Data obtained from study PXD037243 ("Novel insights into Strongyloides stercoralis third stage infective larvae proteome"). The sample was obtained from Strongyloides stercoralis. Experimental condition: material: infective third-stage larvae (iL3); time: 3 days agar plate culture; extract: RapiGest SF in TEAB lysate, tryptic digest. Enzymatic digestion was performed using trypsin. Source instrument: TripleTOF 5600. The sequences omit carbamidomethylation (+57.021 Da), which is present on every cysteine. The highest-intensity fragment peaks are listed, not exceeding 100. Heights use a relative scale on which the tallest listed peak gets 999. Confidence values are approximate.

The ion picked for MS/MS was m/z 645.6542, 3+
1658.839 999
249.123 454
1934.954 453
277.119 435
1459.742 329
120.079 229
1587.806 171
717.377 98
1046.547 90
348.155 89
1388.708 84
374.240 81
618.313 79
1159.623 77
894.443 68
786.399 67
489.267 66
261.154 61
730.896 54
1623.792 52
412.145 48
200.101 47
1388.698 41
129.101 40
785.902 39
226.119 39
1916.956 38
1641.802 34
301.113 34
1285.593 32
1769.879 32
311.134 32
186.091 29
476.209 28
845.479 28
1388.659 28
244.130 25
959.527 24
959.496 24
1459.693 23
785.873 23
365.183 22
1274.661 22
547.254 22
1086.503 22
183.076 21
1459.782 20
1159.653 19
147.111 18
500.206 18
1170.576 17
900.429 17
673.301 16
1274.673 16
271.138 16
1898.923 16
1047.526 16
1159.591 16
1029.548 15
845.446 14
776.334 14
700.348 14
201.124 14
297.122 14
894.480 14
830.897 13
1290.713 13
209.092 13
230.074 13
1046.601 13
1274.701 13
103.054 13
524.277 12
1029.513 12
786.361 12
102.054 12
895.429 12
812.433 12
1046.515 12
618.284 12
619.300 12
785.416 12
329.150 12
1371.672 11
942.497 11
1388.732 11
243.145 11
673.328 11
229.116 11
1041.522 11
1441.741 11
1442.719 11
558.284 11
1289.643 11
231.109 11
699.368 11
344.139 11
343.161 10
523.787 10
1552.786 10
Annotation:
| m/z | ion |
|---|---|
| 1658.839 | y15+ |
| 249.123 | a2+ |
| 1934.954 | parent+ |
| 277.119 | b2+ |
| 1459.742 | y13+ |
| 120.079 | Imm-F |
| 1587.806 | y14+ |
| 717.377 | y6+ |
| 1046.547 | y9+ |
| 348.155 | b3+ |
| 374.240 | y3+ |
| 618.313 | y5+ |
| 1159.623 | y10+ |
| 894.443 | y16++ |
| 786.399 | y14-NH3++ M+1 |
| 489.267 | y4+ |
| 261.154 | y2+ |
| 200.101 | AQ internal |
| 1388.698 | y12+ |
| 785.902 | y14-NH3++ |
| 1641.802 | y15-NH3+ |
| 301.113 | AND internal |
| 1769.879 | y16-H2O+ |
| 476.209 | b4+ |
| 845.479 | y7+ |
| 244.130 | y2-NH3+ |
| 959.527 | y8+ |
| 1274.661 | y11+ |
| 547.254 | b5+ |
| 147.111 | y1+ |
| 271.138 | AQA internal |
| 776.334 | b7+ |
| 700.348 | y6-NH3+ |
| 201.124 | LS internal |
| 1029.513 | y9-NH3+ |
| 102.054 | Imm-E |
| 1371.672 | y12-NH3+ |
| 942.497 | y8-NH3+ |
| 243.145 | y2-H2O+ |
| 1441.741 | y13-H2O+ |
| 1442.719 | y13-NH3+ |
| 699.368 | y6-H2O+ |
| 343.161 | NDL internal |
| 523.787 | y9++ |
Proposed peptides:
#1 FEAQANDLSNKVEDLNK: almost certain
Formula: C82H131N23O31; Theoretical neutral mass: 1933.9381 Da; Matched intensity: 80%; Bonds covered: 16 of 16; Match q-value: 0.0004